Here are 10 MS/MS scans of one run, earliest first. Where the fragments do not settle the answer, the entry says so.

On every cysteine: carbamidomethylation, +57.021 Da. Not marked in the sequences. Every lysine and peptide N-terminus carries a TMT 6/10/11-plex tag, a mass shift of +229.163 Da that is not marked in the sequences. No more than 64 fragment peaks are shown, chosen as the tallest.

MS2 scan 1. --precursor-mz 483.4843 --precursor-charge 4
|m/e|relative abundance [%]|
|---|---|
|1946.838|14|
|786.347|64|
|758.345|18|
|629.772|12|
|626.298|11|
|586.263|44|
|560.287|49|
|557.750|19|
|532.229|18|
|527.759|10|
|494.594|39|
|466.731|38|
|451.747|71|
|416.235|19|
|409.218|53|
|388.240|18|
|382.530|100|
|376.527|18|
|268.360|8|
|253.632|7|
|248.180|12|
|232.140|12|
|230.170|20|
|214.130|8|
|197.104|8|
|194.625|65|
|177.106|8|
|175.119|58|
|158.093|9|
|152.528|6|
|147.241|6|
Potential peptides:
1. GETGD(-18.01)DGRDGVGSEGRR 20%
2. GETGDD(-18.01)GRDGVGSEGRR 20%
Measured neutral mass: 1929.908 Da
Assigned peaks (top candidate):
158.093: y1-NH3
175.119: y1
194.625: y3^2+
214.130: int. GR
230.170: cleaved tag
382.530: y11^3+
388.240: y3
409.218: y8^2+
416.235: b2
466.731: y9^2+
557.750: b9^2+
586.263: b10^2+
758.345: y15^2+
786.347: b6

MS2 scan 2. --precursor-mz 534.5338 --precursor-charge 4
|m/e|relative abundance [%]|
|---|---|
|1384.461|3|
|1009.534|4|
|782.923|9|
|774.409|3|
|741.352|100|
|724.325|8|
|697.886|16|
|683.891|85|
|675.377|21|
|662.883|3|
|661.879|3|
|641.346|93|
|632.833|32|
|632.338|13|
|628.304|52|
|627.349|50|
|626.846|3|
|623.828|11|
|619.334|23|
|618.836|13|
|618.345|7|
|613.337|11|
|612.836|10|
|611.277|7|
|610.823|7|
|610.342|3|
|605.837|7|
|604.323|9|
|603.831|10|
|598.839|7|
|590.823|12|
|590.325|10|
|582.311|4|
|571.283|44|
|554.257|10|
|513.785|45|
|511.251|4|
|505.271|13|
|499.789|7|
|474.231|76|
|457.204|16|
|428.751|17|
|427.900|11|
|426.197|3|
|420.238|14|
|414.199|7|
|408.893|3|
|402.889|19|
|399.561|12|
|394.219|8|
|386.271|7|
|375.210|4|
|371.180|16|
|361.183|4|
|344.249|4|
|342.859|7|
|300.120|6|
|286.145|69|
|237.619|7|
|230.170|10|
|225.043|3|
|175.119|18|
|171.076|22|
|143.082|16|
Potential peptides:
1. RGARGEP(+15.99)GPTGLP(+15.99)GPP(+15.99)GER 75%
Measured neutral mass: 2134.106 Da
Assigned peaks:
143.082: int. P(+15.99)G-CO
171.076: int. P(+15.99)G
175.119: y1
230.170: cleaved tag
237.619: y4^2+
286.145: y5^2+
300.120: int. GEP(+15.99)
342.859: b8^3+
361.183: y3
371.180: y7^2+
375.210: b9^3+
386.271: b1
408.893: b10^3+
420.238: b6-NH3^2+
426.197: int. P(+15.99)GPTG
427.900: b11^3+
428.751: b6^2+
457.204: y4-NH3
474.231: y4
505.271: b8-NH3^2+
513.785: b8^2+
554.257: y5-NH3
571.283: y5
603.831: b10-H2O^2+
604.323: b10-NH3^2+
611.277: y6-NH3
612.836: b10^2+
613.337: b10^2+ isotope
628.304: y6
632.338: b11-H2O^2+
632.833: b11-NH3^2+
641.346: b11^2+
697.886: b12^2+
724.325: y7-NH3
741.352: y7
774.409: b14-NH3^2+
782.923: b14^2+
1009.534: b8-NH3

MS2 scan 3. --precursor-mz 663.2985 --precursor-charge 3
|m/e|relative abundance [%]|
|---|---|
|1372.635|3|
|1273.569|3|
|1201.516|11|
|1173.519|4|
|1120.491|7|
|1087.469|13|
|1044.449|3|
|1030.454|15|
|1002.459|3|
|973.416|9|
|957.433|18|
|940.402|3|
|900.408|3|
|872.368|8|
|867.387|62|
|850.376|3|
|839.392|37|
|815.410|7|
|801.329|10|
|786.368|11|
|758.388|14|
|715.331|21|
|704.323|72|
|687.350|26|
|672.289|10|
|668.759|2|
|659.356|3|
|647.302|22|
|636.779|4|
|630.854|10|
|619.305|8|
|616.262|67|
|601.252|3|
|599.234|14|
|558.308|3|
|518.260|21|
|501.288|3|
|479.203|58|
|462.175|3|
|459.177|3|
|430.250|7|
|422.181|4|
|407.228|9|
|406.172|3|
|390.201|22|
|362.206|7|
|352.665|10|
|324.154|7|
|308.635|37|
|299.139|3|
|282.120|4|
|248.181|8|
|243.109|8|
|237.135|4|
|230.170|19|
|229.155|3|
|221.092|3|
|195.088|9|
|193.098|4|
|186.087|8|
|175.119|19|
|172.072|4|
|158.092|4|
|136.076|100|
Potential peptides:
1. CQEGYYGNAVHGSCR at M+1 99%
Modifications: only the fixed ones
Monoisotopic mass: 1985.8675 Da
Species: Homo sapiens
Measured neutral mass: 1986.874 Da (M+1 peak)
Order not fixed by the main ion series: S13-C14
Assigned peaks:
136.076: imm Y
158.092: y1-NH3
172.072: int. GN
175.119: y1
186.087: int. NA
193.098: int. GY-CO
195.088: int. HG
221.092: int. GY
230.170: cleaved tag
237.135: int. VH
243.109: int. GNA
282.120: int. HGS
308.635: y5^2+
362.206: a1
390.201: b1
406.172: int. YGNA
422.181: y3
462.175: y4-NH3
479.203: y4
518.260: b2
599.234: y5-NH3
616.262: y5
619.305: a3
647.302: b3
704.323: b4
715.331: y6
786.368: y7
839.392: a5
867.387: b5
900.408: y8
940.402: y9-NH3
957.433: y9
1002.459: a6
1030.454: b6
1087.469: b7
1120.491: y10
1173.519: a8
1201.516: b8

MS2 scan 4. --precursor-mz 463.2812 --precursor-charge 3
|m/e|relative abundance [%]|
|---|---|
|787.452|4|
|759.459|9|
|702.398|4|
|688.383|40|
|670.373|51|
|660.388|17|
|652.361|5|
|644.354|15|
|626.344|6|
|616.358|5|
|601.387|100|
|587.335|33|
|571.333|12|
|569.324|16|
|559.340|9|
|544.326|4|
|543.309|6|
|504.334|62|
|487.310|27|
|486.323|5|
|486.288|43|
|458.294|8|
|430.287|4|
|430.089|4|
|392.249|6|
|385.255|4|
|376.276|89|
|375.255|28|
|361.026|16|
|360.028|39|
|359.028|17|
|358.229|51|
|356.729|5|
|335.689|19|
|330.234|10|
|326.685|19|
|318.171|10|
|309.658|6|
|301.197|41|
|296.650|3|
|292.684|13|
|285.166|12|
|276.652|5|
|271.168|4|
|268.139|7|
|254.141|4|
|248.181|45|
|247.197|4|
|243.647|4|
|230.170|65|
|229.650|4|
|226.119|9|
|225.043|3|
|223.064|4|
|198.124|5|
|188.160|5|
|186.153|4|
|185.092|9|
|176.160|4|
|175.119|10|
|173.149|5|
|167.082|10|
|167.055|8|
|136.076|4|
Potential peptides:
1. QQTTVPQK 99%
Modifications: only the fixed ones
Monoisotopic mass: 1386.8237 Da
Species: Homo sapiens
Measured neutral mass: 1386.822 Da
Order not fixed by the main ion series: none
Assigned peaks:
198.124: int. PQ-CO
226.119: int. PQ
230.170: cleaved tag
292.684: y3-NH3^2+
301.197: y3^2+
330.234: a1
358.229: b1
376.276: y1
392.249: y5-H2O^2+
458.294: a2
486.288: b2
486.323: y2-H2O
487.310: y2-NH3
504.334: y2
559.340: a3
569.324: b3-H2O
587.335: b3
601.387: y3
660.388: a4
670.373: b4-H2O
688.383: b4
759.459: a5
787.452: b5

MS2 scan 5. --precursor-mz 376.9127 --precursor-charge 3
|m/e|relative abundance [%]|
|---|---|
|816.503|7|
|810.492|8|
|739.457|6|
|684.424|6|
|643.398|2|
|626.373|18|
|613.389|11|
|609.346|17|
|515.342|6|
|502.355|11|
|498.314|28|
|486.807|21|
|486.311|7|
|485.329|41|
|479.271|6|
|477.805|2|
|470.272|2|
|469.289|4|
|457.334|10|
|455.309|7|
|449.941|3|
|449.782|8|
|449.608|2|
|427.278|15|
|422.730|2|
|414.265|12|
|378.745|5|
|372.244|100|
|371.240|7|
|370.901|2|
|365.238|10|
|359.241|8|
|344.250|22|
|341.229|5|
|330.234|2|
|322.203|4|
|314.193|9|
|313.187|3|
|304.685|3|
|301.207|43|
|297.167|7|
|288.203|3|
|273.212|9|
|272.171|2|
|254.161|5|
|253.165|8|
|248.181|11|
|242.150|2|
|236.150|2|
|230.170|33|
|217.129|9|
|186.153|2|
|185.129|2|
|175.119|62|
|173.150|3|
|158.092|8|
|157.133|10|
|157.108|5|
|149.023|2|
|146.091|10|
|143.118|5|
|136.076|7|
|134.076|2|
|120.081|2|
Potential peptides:
1. AALQALRR at M+1 99%
Modifications: only the fixed ones
Monoisotopic mass: 1126.7138 Da
Species: Homo sapiens
Measured neutral mass: 1127.716 Da (M+1 peak)
Order not fixed by the main ion series: L6-R7
Assigned peaks:
157.108: y1-H2O
157.133: int. AL-CO
158.092: y1-NH3
175.119: y1
185.129: int. AL
230.170: cleaved tag
242.150: int. LQ
273.212: a1
301.207: b1
313.187: int. ALQ
314.193: y2-NH3
322.203: y5^2+
341.229: int. ALR
344.250: a2
370.901: parent-NH3^3+
372.244: b2
378.745: y6^2+
414.265: y7^2+
427.278: y3-NH3
457.334: a3
469.289: int. QALR
485.329: b3
498.314: y4-NH3
515.342: y4
613.389: b4
626.373: y5-NH3
643.398: y5
684.424: b5
739.457: y6-NH3
810.492: y7-NH3

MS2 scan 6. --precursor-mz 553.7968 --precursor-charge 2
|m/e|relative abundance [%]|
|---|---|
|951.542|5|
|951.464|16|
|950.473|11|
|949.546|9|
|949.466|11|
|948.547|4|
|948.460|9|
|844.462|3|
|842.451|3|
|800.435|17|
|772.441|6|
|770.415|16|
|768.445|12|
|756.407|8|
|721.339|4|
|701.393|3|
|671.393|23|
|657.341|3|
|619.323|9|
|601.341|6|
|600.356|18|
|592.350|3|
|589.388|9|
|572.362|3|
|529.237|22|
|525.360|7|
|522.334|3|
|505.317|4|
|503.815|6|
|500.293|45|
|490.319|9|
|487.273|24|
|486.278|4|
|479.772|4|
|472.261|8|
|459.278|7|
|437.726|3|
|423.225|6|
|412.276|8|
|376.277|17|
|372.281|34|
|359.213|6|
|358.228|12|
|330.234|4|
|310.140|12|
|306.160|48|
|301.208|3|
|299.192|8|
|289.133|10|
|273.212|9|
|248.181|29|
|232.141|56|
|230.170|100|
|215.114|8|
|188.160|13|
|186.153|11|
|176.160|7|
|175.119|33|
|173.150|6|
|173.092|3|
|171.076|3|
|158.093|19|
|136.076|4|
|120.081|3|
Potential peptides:
1. QEIAEMR at M+1 99%
Modifications: only the fixed ones
Monoisotopic mass: 1104.5800 Da
Species: Homo sapiens
Measured neutral mass: 1105.579 Da (M+1 peak)
Order not fixed by the main ion series: none
Assigned peaks:
158.093: y1-NH3
175.119: y1
230.170: cleaved tag
289.133: y2-NH3
306.160: y2
330.234: a1
358.228: b1
459.278: a2
487.273: b2
572.362: a3
600.356: b3
619.323: y5
671.393: b4
772.441: a5
800.435: b5

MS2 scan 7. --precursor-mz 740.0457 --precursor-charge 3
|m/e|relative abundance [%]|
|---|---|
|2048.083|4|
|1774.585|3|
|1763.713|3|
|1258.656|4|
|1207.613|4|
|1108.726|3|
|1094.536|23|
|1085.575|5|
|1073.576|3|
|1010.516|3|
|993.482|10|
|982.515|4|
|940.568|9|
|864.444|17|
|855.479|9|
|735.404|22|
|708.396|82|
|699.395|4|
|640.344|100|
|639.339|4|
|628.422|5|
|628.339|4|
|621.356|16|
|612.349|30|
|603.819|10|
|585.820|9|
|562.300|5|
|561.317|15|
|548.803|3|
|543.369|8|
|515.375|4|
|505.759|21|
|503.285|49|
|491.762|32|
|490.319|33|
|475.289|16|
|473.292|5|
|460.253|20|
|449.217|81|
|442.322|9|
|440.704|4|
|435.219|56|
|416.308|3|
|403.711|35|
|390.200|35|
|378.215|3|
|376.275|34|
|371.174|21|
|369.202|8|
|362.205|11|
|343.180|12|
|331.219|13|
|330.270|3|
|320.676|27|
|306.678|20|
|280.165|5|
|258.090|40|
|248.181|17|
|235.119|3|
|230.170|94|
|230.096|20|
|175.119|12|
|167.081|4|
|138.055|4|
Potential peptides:
1. CIHPCIITEENMNK at M+1 99%
Modifications: only the fixed ones
Monoisotopic mass: 2216.1158 Da
Measured neutral mass: 2217.115 Da (M+1 peak)
Order not fixed by the main ion series: none
Assigned peaks:
230.096: int. PC-CO
230.170: cleaved tag
235.119: int. HP
258.090: int. PC
320.676: b3^2+
362.205: a1
369.202: b4^2+
371.174: int. PCI
376.275: y1
390.200: b1
449.217: b5^2+
473.292: y2-NH3
475.289: a2
490.319: y2
503.285: b2
505.759: b6^2+
562.300: b7^2+
603.819: b8-H2O^2+
612.349: a3
621.356: y3
640.344: b3
735.404: y4
864.444: y5
982.515: a6
993.482: y6
1010.516: b6
1094.536: y7
1207.613: y8

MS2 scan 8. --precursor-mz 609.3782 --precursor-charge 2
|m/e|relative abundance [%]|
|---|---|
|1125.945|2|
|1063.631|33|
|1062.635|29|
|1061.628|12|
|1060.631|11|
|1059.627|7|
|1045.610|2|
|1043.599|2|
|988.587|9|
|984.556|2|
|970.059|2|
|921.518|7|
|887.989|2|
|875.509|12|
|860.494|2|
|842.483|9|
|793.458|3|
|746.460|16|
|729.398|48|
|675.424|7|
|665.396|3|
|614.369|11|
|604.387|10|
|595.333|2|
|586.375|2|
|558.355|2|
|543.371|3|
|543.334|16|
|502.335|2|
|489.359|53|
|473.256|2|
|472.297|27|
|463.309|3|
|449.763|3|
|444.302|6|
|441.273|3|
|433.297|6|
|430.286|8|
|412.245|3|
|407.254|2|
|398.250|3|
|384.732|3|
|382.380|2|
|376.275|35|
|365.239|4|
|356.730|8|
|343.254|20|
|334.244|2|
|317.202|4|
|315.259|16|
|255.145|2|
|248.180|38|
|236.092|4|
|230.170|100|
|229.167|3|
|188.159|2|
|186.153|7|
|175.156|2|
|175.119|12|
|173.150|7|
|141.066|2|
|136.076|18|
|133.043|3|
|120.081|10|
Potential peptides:
1. LEAADLK 99%
Modifications: only the fixed ones
Monoisotopic mass: 1216.7433 Da
Species: Homo sapiens
Measured neutral mass: 1216.742 Da
Order not fixed by the main ion series: none
Assigned peaks:
230.170: cleaved tag
315.259: a1
343.254: b1
376.275: y1
444.302: a2
472.297: b2
489.359: y2
543.334: b3
586.375: y3-H2O
604.387: y3
614.369: b4
675.424: y4
729.398: b5
746.460: y5
842.483: b6
875.509: y6

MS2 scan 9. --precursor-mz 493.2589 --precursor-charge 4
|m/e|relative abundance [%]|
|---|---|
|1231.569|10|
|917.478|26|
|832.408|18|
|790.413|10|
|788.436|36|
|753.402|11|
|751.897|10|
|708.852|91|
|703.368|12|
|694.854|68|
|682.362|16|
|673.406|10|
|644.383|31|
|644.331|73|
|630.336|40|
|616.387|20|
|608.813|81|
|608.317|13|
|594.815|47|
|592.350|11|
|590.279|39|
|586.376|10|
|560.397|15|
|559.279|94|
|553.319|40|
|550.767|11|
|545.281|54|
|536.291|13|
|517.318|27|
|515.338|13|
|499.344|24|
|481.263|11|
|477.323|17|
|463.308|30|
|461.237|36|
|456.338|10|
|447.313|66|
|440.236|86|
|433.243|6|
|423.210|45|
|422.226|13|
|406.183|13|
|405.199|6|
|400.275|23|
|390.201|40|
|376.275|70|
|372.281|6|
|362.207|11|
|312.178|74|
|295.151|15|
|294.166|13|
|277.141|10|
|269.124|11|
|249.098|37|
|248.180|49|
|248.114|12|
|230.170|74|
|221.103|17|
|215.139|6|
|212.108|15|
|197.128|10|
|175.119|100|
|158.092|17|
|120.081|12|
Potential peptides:
1. CAELEREVAELQHR at M+1 99%
Modifications: only the fixed ones
Monoisotopic mass: 1968.0050 Da
Species: Homo sapiens
Measured neutral mass: 1969.006 Da (M+1 peak)
Order not fixed by the main ion series: R6-E7
Assigned peaks:
158.092: y1-NH3
175.119: y1
212.108: y3-NH3^2+
230.170: cleaved tag
294.166: y2-H2O
295.151: y2-NH3
312.178: y2
362.207: a1
390.201: b1
422.226: y3-H2O
423.210: y3-NH3
433.243: a2
440.236: y3
461.237: b2
536.291: y4-NH3
550.767: b7-NH3^2+
553.319: y4
559.279: b7^2+
590.279: b3
608.813: b8^2+
644.331: b9^2+
682.362: y5
703.368: b4
708.852: b10^2+
753.402: y6
790.413: y13^2+
832.408: b5

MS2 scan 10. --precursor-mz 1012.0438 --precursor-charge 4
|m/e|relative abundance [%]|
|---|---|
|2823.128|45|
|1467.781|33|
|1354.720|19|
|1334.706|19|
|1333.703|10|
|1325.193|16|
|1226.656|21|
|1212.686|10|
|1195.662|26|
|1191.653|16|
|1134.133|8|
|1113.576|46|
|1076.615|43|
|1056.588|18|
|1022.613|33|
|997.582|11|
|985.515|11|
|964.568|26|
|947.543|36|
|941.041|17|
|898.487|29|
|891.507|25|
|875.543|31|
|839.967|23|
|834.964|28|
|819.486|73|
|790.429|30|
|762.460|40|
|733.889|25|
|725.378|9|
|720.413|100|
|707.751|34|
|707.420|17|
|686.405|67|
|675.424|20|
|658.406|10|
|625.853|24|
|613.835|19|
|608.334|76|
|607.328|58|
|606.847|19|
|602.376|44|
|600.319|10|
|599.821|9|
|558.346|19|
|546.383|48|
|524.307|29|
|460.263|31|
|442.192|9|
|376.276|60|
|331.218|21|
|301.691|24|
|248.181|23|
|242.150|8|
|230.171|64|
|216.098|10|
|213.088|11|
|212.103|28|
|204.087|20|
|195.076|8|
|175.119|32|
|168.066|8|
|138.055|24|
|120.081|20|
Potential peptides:
1. TEFLVQM(+15.99)QGVGNNNDGTLVLGATNIPWVLDSAIRR at M+1 80%
2. TEFLVQM(+15.99)QGVGNNN(+0.98)DGTLVLGATNIPWVLDSAIRR 5%
Species: Homo sapiens
Measured neutral mass: 4044.146 Da (M+1 peak)
Assigned peaks (top candidate):
120.081: imm F
175.119: y1
230.171: cleaved tag
242.150: int. LGA
301.691: y5^2+
331.218: b1
460.263: b2
602.376: y5
606.847: y10^2+
607.328: b3
608.334: b3 isotope
720.413: b4
819.486: b5
834.964: y15^2+
891.507: y16^2+
941.041: y17^2+
947.543: b6
997.582: y18^2+
1076.615: y20^2+
1134.133: y21^2+
1195.662: y10-NH3
1212.686: y10
1325.193: y25-NH3^2+
1333.703: y25^2+

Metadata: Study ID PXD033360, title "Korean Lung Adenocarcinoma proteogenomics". The biological material was derived from Homo sapiens. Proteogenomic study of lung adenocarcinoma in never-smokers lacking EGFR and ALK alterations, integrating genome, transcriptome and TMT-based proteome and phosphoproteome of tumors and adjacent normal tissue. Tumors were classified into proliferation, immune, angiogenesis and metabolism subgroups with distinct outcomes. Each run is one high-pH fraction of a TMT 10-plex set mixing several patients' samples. Sample conditions: material: lung tissue; clinical group: never-smoker lung adenocarcinoma without EGFR or ALK alteration; extract: tryptic peptides, high-pH reversed-phase fraction, global proteome; fraction: 17. The proteins underwent trypsin digestion. The mass spectrometer used was Q Exactive, with HCD as the fragmentation method.